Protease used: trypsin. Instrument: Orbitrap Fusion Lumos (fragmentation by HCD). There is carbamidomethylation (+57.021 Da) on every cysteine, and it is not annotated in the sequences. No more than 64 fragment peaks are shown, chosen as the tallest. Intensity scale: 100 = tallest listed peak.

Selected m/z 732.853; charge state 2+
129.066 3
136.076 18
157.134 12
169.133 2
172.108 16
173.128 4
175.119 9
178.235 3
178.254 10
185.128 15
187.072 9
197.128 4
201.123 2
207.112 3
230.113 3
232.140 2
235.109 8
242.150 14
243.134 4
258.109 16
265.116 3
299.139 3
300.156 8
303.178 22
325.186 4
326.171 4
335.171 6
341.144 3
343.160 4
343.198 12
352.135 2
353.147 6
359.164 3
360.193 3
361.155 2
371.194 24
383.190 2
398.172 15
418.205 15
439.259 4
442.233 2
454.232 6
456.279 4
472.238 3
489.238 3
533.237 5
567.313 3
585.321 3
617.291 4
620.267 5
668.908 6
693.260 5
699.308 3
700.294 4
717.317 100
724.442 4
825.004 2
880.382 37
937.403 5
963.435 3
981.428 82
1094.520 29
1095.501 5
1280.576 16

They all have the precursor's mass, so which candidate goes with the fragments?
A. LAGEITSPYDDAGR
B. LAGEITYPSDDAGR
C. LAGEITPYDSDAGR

It's B: LAGEITYPSDDAGR.

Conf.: very strong
Annotated peaks:
129.066 internal-AG
136.076 immonium Y
157.134 a2
175.119 y1
185.128 b2
187.072 internal-GE
232.140 y2
242.150 b3
243.134 internal-EI
258.109 internal-AGE
300.156 internal-GEI
303.178 y3
343.198 a4
359.164 y7^2
371.194 b4
418.205 y4
533.237 y5
567.313 b6-18
585.321 b6
620.267 y6
699.308 y7-18
700.294 y7-17
717.317 y7
880.382 y8
981.428 y9
1094.520 y10
1280.576 y12